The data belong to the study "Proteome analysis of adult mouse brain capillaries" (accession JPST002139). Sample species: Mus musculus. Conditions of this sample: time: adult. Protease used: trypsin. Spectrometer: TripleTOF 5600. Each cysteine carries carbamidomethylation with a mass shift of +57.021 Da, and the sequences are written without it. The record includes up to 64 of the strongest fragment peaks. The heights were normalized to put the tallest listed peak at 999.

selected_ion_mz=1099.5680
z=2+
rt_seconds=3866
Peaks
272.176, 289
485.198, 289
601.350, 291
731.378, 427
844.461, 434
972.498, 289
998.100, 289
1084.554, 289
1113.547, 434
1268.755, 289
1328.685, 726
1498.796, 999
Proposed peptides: {"LSEELQGLDQLQLDNDVLR": 0.90}
Chemical formula: C93H156N26O35
Error: -0.5 ppm
Share of listed intensity explained: 66%
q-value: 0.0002
Residues the ladder does not order: L1-Q6, G7-L8, D9-Q10, D14-R19
Peak assignments: {"y6": 731.378, "y7": 844.461, "y8": 972.498, "y11": 1328.685, "y13": 1498.796, "b10": 1113.547}